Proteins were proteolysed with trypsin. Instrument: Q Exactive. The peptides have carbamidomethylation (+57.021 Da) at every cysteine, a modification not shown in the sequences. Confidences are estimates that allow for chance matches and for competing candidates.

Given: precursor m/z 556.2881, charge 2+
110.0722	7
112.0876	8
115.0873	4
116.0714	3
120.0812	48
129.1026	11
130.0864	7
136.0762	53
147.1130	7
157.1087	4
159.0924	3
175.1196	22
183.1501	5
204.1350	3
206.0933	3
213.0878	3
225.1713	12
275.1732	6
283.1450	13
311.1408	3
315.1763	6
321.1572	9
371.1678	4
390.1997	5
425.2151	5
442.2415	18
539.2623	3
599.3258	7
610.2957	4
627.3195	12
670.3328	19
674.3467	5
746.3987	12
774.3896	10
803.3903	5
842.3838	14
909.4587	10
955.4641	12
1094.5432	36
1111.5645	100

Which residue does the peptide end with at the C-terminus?
R, that is, arginine.

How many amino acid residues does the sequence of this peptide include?
9 amino acid residues.

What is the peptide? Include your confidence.
RIGDNAFYR - high

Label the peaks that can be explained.
112.0876,imm(R-NH3)
120.0812,imm(F)
136.0762,imm(Y)
157.1087,y1-H2O
175.1196,y1
321.1572,y2-NH3
425.2151,b4-NH3
442.2415,b4
539.2623,b5-NH3
599.3258,a6
610.2957,b6-NH3
627.3195,b6
670.3328,y5
746.3987,a7
774.3896,b7
842.3838,y7
955.4641,y8
1111.5645,parent
Further peaks fit a co-eluting peptide: FYEANVDAGK (2+), giving y1 147.1130, y2 204.1350, y3 275.1732, b2 311.1408, y4 390.1997, y7 674.3467, y8 803.3903